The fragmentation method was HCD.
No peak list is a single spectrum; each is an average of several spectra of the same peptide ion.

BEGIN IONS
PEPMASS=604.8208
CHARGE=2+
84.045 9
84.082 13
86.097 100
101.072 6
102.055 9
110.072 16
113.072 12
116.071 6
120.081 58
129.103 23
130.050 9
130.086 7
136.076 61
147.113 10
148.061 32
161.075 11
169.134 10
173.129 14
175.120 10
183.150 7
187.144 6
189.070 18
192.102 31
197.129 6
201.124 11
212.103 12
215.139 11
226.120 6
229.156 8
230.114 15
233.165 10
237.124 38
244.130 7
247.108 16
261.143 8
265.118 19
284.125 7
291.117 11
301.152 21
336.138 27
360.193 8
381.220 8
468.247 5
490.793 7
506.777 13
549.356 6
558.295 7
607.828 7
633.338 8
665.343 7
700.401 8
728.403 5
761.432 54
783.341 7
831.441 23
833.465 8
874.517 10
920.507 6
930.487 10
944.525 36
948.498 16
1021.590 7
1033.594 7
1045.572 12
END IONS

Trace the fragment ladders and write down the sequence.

Precursor (2+) at m/z 604.8208: neutral mass 1207.627 Da.

Take water plus a proton (19.018) as the start and read the y series from the C-terminus:
y1 148.061: +129.043 = E
y2 261.143: +113.082 = L/I
y? 700.401: +439.258 = a gap, left open
y? 831.441: +131.040 = M
y? 944.525: +113.084 = L/I
y? 1045.572: +101.047 = T
Going from the last y ion to the whole peptide (MH+): 163.06 = Y

b series, N-terminal residue first, counted from a proton (1.007):
b2 265.118: +264.111 = tentatively T + Y, order unknown
b? 665.343: +400.225 = a gap, left open
b? 948.498: +283.155 = a gap, left open
Beyond the last b ion, up to the whole peptide (MH+, less water): 242.13 = tentatively E + L/I, or K + N, order unknown

The complement of y 700.401 lies 156.10 from b 665.343: R

Sequence with mass gaps: YTLMR[283.155 Da]LE. Mass does not tell L from I, so L stands for either.

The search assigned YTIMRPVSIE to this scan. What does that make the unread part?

283.155 Da is PVS, whose residues add up to 283.153.
The whole peptide comes to 1207.627 Da, against 1207.627 measured.

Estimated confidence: very strong, 99%
Assignments:
ion	m/z
immonium E-H2O	84.05
immonium L/I	86.10
immonium E	102.06
y1-H2O	130.05
immonium Y	136.08
y1	148.06
internal PV-CO	169.13
internal SI-CO	173.13
internal TI-CO	187.14
internal PV	197.13
internal SI	201.12
internal TI	215.14
a2	237.12
b2-H2O	247.11
y2	261.14
b2	265.12
b3-H2O	360.19
b5	665.34
y6	700.40
y7	831.44
a8	920.51
b8-H2O	930.49
y8	944.53
b8	948.50
y9	1045.57